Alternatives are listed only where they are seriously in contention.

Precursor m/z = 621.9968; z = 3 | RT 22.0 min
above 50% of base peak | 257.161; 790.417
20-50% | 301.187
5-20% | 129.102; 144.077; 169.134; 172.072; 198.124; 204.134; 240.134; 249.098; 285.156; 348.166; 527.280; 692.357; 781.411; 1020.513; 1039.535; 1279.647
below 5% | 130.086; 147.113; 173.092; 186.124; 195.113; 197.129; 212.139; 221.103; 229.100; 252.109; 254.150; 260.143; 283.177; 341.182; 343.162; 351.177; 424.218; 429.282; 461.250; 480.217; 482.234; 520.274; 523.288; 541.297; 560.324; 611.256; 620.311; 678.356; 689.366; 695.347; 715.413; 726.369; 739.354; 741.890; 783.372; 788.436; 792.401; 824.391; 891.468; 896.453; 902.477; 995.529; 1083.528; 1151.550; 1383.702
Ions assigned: {"y1": 147.113, "y2": 204.134, "y3": 301.187, "y4": 429.282, "y5": 560.324, "y6": 689.366, "y7": 788.436, "y8": 902.477, "y9": 1039.535, "y9++": 520.274, "y13": 1383.702, "y13++": 692.357, "y14++": 741.890, "y15++": 790.417, "y15+++": 527.280, "b1": 172.072, "b2": 285.156, "y1-H2O": 129.102, "y1-NH3": 130.086, "y2-H2O": 186.124, "y3-H2O": 283.177, "y15-H2O++": 781.411, "a1": 144.077, "a2": 257.161, "int. PV-CO": 169.134, "int. PV": 197.129, "int. HN": 252.109, "int. PVG": 254.150, "int. MK": 260.143, "int. PVGS": 341.182, "int. NVE": 343.162, "int. VHN": 351.177, "int. HNVE": 480.217, "int. PVGSTV": 541.297}
Top candidate: [Carbamidomethyl]-NIPVGSTVHNVEMKPGK
P(correct): 0.90
Theoretical neutral mass: 1862.9673 Da | Intensity explained: 77% | Observed mass: 1862.969 Da | Residues whose order the peaks leave open: G5-V8

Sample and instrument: Recorded for this sample: method: data-dependent acquisition. The protein sample was treated with trypsin for digestion. Note that fragmentation was by HCD.